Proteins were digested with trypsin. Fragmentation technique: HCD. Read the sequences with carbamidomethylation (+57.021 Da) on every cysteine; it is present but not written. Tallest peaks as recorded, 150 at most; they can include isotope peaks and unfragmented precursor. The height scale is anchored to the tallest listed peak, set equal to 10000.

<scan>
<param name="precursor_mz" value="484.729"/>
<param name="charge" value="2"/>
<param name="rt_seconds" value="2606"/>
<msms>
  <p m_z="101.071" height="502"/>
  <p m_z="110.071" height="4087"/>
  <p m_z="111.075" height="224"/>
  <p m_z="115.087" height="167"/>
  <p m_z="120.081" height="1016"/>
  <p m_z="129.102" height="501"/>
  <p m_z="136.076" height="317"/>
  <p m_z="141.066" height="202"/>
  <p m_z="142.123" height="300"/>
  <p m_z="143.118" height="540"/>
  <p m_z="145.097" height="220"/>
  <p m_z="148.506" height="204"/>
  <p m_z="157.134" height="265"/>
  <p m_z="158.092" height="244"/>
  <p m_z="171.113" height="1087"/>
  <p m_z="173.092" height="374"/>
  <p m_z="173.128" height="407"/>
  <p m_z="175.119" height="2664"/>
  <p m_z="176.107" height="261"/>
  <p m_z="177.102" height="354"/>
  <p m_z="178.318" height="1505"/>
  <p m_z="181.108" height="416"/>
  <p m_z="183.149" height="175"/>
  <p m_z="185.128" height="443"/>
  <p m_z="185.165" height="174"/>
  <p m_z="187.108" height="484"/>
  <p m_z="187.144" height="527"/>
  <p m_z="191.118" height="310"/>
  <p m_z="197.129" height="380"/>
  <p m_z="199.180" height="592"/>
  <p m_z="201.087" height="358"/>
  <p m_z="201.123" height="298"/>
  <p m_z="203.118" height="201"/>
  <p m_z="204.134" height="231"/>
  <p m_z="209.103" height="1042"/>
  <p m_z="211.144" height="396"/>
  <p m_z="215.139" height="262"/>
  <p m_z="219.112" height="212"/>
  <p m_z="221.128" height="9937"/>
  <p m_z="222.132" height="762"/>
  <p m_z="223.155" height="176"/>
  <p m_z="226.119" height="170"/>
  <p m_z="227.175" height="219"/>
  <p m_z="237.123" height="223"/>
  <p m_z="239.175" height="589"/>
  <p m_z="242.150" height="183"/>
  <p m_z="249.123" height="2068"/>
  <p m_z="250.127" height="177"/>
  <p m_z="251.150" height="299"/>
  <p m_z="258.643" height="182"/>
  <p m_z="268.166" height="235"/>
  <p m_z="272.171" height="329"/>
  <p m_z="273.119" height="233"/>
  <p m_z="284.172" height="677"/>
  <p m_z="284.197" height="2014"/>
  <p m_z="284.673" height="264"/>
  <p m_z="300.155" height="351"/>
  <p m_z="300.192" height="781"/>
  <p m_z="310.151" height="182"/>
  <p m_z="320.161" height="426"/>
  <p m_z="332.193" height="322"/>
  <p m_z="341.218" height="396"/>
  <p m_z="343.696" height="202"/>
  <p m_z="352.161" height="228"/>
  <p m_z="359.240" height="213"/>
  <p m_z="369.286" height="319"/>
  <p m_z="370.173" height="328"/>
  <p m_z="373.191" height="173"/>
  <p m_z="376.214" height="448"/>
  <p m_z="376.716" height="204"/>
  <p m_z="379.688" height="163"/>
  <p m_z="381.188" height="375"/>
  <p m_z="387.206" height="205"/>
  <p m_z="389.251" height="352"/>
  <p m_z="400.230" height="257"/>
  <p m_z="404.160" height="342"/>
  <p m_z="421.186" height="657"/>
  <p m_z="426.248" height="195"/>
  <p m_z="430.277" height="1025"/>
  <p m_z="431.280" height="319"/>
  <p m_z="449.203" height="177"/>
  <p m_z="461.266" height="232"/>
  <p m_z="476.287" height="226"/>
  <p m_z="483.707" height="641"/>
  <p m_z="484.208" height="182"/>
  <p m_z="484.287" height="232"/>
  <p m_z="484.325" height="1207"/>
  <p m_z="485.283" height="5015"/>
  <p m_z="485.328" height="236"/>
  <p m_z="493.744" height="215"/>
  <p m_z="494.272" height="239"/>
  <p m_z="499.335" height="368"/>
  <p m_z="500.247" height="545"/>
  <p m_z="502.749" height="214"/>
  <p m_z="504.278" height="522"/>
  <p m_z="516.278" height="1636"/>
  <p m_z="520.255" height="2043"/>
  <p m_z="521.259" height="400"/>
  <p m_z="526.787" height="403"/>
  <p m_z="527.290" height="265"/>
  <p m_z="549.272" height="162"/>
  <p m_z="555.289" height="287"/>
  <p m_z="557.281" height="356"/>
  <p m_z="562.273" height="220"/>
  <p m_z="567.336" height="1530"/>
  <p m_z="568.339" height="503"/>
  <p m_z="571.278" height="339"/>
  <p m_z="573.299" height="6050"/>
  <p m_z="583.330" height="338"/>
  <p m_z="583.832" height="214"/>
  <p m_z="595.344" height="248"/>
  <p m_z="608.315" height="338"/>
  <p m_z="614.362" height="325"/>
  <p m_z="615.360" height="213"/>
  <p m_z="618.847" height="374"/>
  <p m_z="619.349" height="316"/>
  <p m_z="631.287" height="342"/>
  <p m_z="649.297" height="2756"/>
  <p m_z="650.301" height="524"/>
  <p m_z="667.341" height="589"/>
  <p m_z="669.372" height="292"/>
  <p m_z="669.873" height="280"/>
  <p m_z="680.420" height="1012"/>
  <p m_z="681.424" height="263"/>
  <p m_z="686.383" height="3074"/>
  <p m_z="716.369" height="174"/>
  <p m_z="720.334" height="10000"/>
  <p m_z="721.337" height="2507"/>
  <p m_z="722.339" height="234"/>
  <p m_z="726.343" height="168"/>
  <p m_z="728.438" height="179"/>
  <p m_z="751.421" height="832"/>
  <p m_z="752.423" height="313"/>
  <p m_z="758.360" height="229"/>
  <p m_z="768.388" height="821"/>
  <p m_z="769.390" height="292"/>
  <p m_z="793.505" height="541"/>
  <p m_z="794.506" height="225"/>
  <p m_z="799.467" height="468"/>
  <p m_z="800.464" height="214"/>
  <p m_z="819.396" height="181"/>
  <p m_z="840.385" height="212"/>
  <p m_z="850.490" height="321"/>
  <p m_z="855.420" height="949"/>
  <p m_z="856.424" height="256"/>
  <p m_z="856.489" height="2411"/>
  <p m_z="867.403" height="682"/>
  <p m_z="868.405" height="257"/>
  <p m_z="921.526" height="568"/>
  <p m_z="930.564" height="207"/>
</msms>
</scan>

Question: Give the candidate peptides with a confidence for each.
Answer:
#1 TFAEVMDR (99%)

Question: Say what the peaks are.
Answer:
120.081	imm(F)
158.092	y1-NH3
175.119	y1
221.128	a2
222.132	a2 M+1
249.123	b2
250.127	b2 M+1
273.119	y2-NH3
300.155	internal-AEV
320.161	b3
352.161	y6-NH3 2+
404.160	y3-NH3
421.186	y3
449.203	b4
520.255	y4
521.259	y4 M+1
631.287	y5-H2O
649.297	y5
650.301	y5 M+1
720.334	y6
721.337	y6 M+1
722.339	y6 M+2
867.403	y7
868.405	y7 M+1
Likely also present: HATALNHSATHLLHAALR, charge 4, m/z 484.27; its peaks: b2 209.103, b3 310.151, y3 359.240, b4 381.188, y4 430.277, b5 494.272, y5 567.336, b6 608.315, y6 680.420, y7 793.505, y8 930.564